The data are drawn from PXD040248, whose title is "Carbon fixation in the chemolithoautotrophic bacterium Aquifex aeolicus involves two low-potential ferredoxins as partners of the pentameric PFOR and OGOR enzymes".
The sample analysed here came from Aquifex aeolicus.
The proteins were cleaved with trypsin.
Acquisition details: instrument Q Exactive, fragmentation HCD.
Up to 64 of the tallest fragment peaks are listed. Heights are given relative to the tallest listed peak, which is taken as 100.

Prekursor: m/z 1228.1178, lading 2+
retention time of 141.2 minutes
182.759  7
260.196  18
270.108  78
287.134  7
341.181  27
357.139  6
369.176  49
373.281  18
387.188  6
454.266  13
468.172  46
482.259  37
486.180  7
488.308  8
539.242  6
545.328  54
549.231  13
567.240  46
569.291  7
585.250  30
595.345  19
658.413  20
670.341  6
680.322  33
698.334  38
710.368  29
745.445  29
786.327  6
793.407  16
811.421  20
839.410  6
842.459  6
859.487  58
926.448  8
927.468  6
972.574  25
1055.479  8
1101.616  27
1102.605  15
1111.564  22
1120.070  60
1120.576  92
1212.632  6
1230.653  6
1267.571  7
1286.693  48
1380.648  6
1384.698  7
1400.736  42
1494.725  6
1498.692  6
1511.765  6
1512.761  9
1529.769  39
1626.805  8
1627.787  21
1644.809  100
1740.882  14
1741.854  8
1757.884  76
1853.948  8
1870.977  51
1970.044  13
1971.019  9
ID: ESPGDVLLDENGQEINSLGDLLK (confidence 99%)
Mods: none | Precursor mass error: +3.4 ppm | Bond coverage: 17 of 22 | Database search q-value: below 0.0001 | Protein's organism: Aquifex aeolicus
Explained peaks:
  260.196 y2
  270.108 int(PGD)
  357.139 int(SPGD)
  369.176 int(PGDV)
  373.281 y3
  468.172 b5-H2O
  482.259 int(PGDVL)
  486.180 b5
  488.308 y4
  545.328 y5
  567.240 b6-H2O
  585.250 b6
  595.345 int(PGDVLL)
  658.413 y6
  670.341 a7
  680.322 b7-H2O
  698.334 b7
  745.445 y7
  793.407 b8-H2O
  811.421 b8
  842.459 y8-NH3
  859.487 y8
  926.448 b9
  927.468 y17-NH3(2+)
  972.574 y9
  1055.479 b10
  1101.616 y10
  1111.564 y21-NH3(2+)
  1120.070 y21(2+)
  1120.576 y21(2+)+i
  1286.693 y12
  1400.736 y13
  1511.765 y14-H2O
  1512.761 y14-NH3
  1529.769 y14
  1626.805 y15-H2O
  1627.787 y15-NH3
  1644.809 y15
  1757.884 y16
  1853.948 y17-NH3
  1870.977 y17
  1970.044 y18